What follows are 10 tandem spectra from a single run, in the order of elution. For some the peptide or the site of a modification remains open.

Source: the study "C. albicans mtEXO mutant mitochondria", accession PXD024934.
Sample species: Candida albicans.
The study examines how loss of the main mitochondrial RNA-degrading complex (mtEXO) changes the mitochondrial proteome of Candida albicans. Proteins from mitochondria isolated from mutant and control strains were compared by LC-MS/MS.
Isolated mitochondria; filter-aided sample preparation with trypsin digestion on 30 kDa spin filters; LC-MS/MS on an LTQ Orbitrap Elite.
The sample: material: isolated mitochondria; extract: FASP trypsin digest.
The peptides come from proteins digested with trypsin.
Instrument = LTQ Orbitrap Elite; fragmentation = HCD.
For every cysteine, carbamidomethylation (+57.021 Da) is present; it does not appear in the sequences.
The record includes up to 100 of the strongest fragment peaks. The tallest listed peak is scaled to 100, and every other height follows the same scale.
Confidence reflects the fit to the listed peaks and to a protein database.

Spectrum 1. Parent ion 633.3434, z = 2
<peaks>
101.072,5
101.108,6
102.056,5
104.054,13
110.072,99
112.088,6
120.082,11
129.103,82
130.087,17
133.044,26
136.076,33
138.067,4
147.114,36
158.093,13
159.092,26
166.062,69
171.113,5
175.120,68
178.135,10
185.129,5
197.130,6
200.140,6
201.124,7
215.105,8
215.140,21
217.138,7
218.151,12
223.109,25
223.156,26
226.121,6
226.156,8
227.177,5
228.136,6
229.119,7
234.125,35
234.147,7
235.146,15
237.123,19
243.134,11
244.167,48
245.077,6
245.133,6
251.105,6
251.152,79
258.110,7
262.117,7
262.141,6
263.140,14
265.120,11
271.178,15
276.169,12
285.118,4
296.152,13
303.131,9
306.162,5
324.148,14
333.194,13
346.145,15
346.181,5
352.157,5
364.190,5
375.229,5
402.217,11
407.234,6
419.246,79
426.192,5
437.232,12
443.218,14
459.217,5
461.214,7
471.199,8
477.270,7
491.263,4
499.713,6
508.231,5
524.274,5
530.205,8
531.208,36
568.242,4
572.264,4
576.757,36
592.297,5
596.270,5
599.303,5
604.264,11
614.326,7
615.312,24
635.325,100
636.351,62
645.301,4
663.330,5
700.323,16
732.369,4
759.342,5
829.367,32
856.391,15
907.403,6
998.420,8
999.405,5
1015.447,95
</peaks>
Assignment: no confident match

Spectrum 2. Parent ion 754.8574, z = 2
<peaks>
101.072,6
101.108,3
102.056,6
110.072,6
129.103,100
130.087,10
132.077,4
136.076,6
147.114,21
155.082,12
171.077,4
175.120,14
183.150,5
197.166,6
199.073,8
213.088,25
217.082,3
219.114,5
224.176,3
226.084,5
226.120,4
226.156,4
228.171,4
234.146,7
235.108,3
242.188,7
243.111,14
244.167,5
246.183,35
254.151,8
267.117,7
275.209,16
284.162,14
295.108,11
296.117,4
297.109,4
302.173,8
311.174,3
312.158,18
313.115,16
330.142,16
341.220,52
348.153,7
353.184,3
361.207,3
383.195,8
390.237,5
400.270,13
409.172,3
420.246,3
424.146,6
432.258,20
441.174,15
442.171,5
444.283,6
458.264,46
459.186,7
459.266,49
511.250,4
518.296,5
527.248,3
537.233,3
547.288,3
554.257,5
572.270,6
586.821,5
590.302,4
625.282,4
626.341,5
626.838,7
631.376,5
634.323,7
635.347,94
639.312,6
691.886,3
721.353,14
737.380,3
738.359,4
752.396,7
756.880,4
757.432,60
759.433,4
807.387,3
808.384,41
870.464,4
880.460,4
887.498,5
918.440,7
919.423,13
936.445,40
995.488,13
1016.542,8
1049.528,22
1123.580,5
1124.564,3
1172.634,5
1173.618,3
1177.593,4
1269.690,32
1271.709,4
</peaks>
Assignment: ESNQLQSSSDSGLR via the M+1 peak
Match probability: 99%
Theoretical neutral mass: 1506.6910 Da | Explained intensity: 23% | Bonds covered: 10 of 13 | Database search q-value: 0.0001 | Source protein: protein-histidine N-methyltransferase (FOB64_005849, A0A8H6F066) | Residues whose order the peaks leave open: E1-S2, S11-L13
Fragment matches: 175.120 y1; 432.258 y4; 547.288 y5; 634.323 y6; 721.353 y7; 808.384 y8; 936.445 y9; 1049.528 y10; 1177.593 y11; 217.082 b2; 459.186 b4; 572.270 b5; 918.440 y9-H2O; 919.423 y9-NH3; 199.073 b2-H2O; 313.115 b3-H2O; 441.174 b4-H2O; 554.257 b5-H2O; 102.056 a1; 330.142 internal SNQ; 101.072 immonium Q

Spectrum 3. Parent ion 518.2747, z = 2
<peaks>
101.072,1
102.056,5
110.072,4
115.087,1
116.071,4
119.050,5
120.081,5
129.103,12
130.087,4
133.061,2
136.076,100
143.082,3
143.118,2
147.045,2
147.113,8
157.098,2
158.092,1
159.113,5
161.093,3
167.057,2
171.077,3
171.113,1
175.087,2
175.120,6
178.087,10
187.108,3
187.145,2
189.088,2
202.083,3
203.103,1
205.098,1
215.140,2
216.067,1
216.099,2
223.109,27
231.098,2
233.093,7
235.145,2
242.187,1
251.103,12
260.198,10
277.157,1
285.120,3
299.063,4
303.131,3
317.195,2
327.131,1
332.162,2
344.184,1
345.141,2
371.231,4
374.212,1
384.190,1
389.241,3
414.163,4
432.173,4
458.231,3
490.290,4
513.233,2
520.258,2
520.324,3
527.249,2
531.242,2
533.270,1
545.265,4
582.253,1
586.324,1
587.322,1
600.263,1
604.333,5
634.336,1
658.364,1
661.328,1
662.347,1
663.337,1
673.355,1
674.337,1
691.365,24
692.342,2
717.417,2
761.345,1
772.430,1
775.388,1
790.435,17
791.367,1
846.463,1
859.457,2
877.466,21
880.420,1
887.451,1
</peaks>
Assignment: STESADLAIK via the M+1 peak
Match probability: 60%
Fragment matches: 147.113 y1; 260.198 y2; 717.417 y7; 846.463 y8; 189.088 b2; 129.103 y1-H2O; 130.087 y1-NH3; 242.187 y2-H2O; 171.077 b2-H2O; 161.093 a2; 102.056 immonium E

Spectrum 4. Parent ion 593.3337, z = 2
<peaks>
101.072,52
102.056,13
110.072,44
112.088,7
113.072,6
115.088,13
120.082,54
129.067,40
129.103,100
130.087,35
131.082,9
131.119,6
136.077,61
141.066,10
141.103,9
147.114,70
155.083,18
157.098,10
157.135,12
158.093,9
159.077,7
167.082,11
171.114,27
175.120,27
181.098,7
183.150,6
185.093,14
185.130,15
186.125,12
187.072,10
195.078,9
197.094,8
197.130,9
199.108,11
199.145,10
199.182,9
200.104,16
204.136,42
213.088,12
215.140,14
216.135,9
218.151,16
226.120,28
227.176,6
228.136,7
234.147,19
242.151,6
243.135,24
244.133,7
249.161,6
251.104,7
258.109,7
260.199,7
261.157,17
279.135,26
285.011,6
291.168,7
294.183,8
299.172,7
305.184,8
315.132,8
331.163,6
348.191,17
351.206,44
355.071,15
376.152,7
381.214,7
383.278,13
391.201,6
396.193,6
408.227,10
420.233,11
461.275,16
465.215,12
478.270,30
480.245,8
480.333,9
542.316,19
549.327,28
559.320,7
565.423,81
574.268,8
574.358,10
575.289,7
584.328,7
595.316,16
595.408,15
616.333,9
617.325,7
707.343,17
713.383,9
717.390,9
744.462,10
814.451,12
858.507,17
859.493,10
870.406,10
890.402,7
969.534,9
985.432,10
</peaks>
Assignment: TPQNGLLLNSK via the M+1 peak
Match probability: 55%
Also possible: TPQN[+0.9840]GLLLNSK (30%); TPQ[+0.9840]NGLLLNSK (5%)
Source protein: Ubiquitin carboxyl-terminal hydrolase (UBP1, A0A1D8PKC4)
Fragment matches, taking the likeliest candidate: 147.114 y1; 234.147 y2; 348.191 y3; 461.275 y4; 574.358 y5; 744.462 y7; 858.507 y8; 542.316 y10++; 199.108 b2; 129.103 y1-H2O; 130.087 y1-NH3; 216.135 y2-H2O; 331.163 y3-NH3; 969.534 y9-NH3; 181.098 b2-H2O; 171.114 a2; 299.172 a3; 584.328 precursor-NH3++; 101.072 immonium Q

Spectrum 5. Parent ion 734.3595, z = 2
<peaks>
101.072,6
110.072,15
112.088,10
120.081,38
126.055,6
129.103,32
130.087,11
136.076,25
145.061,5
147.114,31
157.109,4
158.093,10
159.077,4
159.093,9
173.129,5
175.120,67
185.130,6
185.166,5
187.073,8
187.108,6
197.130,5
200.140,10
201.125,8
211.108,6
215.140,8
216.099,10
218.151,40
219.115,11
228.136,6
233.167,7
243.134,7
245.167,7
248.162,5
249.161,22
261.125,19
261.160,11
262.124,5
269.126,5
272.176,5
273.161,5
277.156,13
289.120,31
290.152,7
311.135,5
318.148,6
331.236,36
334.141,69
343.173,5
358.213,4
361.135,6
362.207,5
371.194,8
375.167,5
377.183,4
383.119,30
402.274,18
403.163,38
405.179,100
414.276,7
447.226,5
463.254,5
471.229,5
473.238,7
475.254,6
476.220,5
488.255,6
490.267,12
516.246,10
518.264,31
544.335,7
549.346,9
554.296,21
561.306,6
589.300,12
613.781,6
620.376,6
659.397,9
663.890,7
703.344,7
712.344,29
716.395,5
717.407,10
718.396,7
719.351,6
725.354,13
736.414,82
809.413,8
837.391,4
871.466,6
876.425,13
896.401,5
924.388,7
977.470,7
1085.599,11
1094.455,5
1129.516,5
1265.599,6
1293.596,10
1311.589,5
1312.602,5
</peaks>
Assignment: not identified

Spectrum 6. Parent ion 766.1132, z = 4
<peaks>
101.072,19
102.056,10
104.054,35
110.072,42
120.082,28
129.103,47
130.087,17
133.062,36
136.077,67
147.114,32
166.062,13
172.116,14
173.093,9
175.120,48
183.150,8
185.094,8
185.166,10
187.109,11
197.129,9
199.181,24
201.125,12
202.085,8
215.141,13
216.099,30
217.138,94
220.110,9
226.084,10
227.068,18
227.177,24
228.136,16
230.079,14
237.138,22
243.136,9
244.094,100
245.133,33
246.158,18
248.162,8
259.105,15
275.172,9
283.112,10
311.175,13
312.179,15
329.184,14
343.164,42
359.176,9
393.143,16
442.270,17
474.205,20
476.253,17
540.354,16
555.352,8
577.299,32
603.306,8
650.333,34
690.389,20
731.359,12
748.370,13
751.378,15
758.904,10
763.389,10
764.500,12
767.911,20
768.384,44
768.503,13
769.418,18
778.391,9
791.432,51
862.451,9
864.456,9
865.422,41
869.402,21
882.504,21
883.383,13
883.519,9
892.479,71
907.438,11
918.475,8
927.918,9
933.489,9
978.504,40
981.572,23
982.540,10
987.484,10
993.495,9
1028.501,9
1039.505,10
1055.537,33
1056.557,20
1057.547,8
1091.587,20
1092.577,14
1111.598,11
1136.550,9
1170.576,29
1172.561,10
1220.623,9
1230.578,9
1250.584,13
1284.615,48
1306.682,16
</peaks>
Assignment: DQVLPDRIPGN[+0.9840]GPSYGYDQQQQQYHR via the M+1 peak
Match probability: 85%
Theoretical neutral mass: 3059.4122 Da | Explained intensity: 26% | Bonds covered: 10 of 25 | Residues whose order the peaks leave open: D1-Q2, L4-G10, G12-Y17, D18-Q19, Q23-Y24
Fragment matches: 175.120 y1; 312.179 y2; 603.306 y4; 731.359 y5; 987.484 y7; 1230.578 y9; 927.918 y15++; 244.094 b2; 343.164 b3; 1091.587 b10; 226.084 b2-H2O; 227.068 b2-NH3; 907.438 b17-NH3++; 1284.615 b23-H2O++; 216.099 a2; 230.079 internal GN[+0.9840]G; 101.072 immonium Q; 110.072 immonium H; 136.077 immonium Y

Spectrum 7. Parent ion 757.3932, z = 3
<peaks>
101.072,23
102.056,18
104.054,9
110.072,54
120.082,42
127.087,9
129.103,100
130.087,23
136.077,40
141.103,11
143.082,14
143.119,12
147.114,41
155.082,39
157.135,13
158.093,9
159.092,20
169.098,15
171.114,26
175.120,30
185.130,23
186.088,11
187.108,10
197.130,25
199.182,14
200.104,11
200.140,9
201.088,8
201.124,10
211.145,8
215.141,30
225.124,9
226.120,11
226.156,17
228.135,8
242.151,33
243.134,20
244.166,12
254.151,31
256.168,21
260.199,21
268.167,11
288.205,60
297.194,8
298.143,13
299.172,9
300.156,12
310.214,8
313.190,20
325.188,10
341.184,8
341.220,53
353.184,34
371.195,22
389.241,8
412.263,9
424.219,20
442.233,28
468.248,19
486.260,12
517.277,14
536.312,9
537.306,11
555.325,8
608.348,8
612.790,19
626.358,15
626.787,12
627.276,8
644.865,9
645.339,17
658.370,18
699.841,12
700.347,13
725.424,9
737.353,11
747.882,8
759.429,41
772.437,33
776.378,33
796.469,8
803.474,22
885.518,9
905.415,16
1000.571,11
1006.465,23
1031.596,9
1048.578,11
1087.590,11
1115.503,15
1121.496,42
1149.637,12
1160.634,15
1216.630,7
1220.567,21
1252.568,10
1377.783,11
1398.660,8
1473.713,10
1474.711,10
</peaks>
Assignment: EIQAIAVAPGVVDTEMQNDIR via the M+1 peak
Match probability: 99%
Theoretical neutral mass: 2268.1420 Da | Explained intensity: 39% | Bonds covered: 15 of 20 | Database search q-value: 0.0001 | Source protein: Fma1p (FMA1, A0A1D8PDA4) | Residues whose order the peaks leave open: E1-I2, I5-A6, P9-V11, N18-D19
Fragment matches: 175.120 y1; 288.205 y2; 517.277 y4; 645.339 y5; 776.378 y6; 905.415 y7; 1006.465 y8; 1121.496 y9; 1220.567 y10; 1473.713 y13; 737.353 y13++; 243.134 b2; 371.195 b3; 442.233 b4; 626.358 b6; 725.424 b7; 796.469 b8; 158.093 y1-NH3; 225.124 b2-H2O; 353.184 b3-H2O; 424.219 b4-H2O; 537.306 b5-H2O; 608.348 b6-H2O; 1031.596 b11-H2O; 102.056 a1; 215.141 a2; 226.120 internal APG; 242.151 internal AVA; 254.151 internal PGV; 256.168 internal AIA; 268.167 internal VAP; 313.190 internal IQA; 325.188 internal VAPG; 468.248 internal PGVVD; 101.072 immonium Q; 104.054 immonium M; 1474.711 y13 13C

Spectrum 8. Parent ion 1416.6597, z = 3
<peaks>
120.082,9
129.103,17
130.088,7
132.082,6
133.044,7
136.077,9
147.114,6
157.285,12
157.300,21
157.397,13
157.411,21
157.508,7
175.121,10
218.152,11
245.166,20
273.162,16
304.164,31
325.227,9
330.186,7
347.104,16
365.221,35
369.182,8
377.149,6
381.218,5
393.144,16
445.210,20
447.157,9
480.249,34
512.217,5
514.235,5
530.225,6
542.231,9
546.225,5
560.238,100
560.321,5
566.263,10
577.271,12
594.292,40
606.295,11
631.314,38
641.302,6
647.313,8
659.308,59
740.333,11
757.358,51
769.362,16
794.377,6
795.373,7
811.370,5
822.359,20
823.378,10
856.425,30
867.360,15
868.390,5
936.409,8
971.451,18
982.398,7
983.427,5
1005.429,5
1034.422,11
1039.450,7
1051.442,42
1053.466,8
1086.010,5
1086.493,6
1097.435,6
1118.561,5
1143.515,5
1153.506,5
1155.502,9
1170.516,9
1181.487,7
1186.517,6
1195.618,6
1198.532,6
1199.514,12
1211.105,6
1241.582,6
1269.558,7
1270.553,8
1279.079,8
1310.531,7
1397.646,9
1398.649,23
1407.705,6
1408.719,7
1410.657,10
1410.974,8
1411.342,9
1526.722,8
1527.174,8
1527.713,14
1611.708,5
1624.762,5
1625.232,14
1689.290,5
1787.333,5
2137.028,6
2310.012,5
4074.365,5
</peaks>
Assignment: DACITNPVKPVPDAVDGVN[+0.9840]DKLDSDSTLNVDDWDFDER
Match probability: 70%
Fragment matches: 175.121 y1; 304.164 y2; 566.263 y4; 867.360 y6; 982.398 y7; 1097.435 y8; 1310.531 y10; 1611.708 y13; 1527.174 y27++; 1625.232 y29++; 1689.290 y30++; 1787.333 y32++; 347.104 b3; 1195.618 b11; 1407.705 b13; 1526.722 b29++; 1269.558 y22-H2O++; 1624.762 b31-H2O++; 1410.657 precursor-H2O+++; 1410.974 precursor-NH3+++; 120.082 immonium F; 133.044 immonium C(cam); 1408.719 b13 13C

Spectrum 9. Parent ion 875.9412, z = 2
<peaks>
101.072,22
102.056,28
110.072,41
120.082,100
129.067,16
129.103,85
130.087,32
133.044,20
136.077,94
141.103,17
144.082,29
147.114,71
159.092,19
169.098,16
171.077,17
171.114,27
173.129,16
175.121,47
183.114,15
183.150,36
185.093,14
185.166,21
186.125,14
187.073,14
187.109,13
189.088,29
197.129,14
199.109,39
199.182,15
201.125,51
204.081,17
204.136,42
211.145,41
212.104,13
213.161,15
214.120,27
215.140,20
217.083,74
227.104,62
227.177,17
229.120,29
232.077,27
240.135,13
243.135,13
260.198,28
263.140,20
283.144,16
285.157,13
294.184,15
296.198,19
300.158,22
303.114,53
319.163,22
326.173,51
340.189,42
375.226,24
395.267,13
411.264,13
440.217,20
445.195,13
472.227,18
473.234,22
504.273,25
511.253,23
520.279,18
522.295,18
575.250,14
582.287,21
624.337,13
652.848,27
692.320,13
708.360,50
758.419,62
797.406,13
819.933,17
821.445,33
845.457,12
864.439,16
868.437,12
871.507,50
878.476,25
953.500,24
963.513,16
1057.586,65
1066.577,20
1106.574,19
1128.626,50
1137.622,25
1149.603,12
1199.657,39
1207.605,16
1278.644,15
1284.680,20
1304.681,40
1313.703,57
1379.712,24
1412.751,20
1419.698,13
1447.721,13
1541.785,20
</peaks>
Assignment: TDIDPTFNDLIELDK via the M+2 peak
Match probability: 99%
Theoretical neutral mass: 1747.8516 Da | Explained intensity: 22% | Bonds covered: 9 of 14 | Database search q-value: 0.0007 | Source protein: Uncharacterized protein (CAALFM_C106440CA, A0A1D8PDU6) | Residues whose order the peaks leave open: T1-D2, F7-N8, D9-I11, L13-D14
Fragment matches: 147.114 y1; 375.226 y3; 504.273 y4; 845.457 y7; 1106.574 y9; 1207.605 y10; 1304.681 y11; 652.848 y11++; 1419.698 y12; 217.083 b2; 445.195 b4; 129.103 y1-H2O; 130.087 y1-NH3; 189.088 a2; 102.056 immonium E; 120.082 immonium F

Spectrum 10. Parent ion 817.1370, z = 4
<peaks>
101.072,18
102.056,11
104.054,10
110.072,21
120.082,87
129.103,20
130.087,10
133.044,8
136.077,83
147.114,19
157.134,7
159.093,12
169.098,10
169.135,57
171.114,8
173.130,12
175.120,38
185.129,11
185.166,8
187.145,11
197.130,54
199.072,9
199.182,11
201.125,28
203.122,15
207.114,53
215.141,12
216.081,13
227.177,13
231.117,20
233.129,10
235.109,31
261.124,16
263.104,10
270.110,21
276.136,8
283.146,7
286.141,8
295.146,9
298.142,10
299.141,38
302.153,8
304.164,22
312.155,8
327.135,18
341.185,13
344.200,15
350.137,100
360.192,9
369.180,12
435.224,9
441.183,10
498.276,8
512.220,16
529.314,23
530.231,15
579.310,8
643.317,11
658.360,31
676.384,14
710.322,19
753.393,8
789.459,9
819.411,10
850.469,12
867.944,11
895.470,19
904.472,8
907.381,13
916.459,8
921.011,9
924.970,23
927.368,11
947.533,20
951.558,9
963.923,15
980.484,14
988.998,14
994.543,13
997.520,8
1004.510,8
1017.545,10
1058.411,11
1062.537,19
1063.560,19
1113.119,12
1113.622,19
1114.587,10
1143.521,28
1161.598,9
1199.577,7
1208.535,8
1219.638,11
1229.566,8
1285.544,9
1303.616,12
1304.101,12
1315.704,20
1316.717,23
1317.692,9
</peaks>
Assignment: SFDIPVFTAPYVLGNYGHGAVMGCPGHDER via the M+2 peak
Match probability: 90%
Theoretical neutral mass: 3262.4964 Da | Explained intensity: 37% | Bonds covered: 12 of 29 | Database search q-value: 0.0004 | Source protein: leucine--tRNA ligase (NAM2, A0A1D8PQ56) | Residues whose order the peaks leave open: S1-F2, I4-F7, T8-A9, P10-V12, G14-H18, G19-V21, G23-C24, P25-D28
Fragment matches: 175.120 y1; 304.164 y2; 710.322 y6; 927.368 y8; 1058.411 y9; 1285.544 y12; 907.381 y17++; 963.923 y18++; 1143.521 y21++; 1229.566 y23++; 235.109 b2; 350.137 b3; 270.110 y4-NH3++; 207.114 a2; 302.153 internal AVM; 344.200 internal PVF; 360.192 internal PYV; 102.056 immonium E; 104.054 immonium M; 110.072 immonium H; 120.082 immonium F; 133.044 immonium C(cam); 136.077 immonium Y